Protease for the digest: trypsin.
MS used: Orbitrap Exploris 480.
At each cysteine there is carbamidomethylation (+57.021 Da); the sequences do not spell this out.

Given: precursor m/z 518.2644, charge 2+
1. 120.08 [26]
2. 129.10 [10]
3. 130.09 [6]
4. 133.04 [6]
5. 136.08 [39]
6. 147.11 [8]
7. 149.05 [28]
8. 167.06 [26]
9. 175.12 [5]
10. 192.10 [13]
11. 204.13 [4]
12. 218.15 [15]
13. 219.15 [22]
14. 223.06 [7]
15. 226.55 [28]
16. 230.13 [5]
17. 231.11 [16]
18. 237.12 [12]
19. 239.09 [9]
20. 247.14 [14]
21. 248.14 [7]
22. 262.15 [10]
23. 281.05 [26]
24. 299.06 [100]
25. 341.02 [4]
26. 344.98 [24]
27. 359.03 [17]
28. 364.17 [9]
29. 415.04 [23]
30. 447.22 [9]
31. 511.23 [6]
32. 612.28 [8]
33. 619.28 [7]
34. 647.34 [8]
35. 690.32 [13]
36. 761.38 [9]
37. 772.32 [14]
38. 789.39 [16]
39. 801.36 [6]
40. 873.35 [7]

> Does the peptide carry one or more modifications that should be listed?
Nope.

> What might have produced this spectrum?
VFVANAGDSR (firm, 99%)

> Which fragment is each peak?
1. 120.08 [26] imm(F)
2. 129.10 [10] n/a
3. 130.09 [6] n/a
4. 133.04 [6] n/a
5. 136.08 [39] n/a
6. 147.11 [8] n/a
7. 149.05 [28] n/a
8. 167.06 [26] n/a
9. 175.12 [5] y1
10. 192.10 [13] n/a
11. 204.13 [4] n/a
12. 218.15 [15] n/a
13. 219.15 [22] a2
14. 223.06 [7] n/a
15. 226.55 [28] n/a
16. 230.13 [5] n/a
17. 231.11 [16] n/a
18. 237.12 [12] n/a
19. 239.09 [9] n/a
20. 247.14 [14] b2
21. 248.14 [7] n/a
22. 262.15 [10] y2
23. 281.05 [26] n/a
24. 299.06 [100] n/a
25. 341.02 [4] n/a
26. 344.98 [24] n/a
27. 359.03 [17] n/a
28. 364.17 [9] n/a
29. 415.04 [23] n/a
30. 447.22 [9] n/a
31. 511.23 [6] n/a
32. 612.28 [8] n/a
33. 619.28 [7] y6
34. 647.34 [8] n/a
35. 690.32 [13] y7
36. 761.38 [9] n/a
37. 772.32 [14] n/a
38. 789.39 [16] y8
39. 801.36 [6] n/a
40. 873.35 [7] n/a
Probable co-eluting peptide: YTCTFCGK, charge 2, m/z 518.72; its peaks: 147.11 [y1], 204.13 [y2], 364.17 [y3], 511.23 [y4], 612.28 [y5], 772.32 [y6], 873.35 [y7]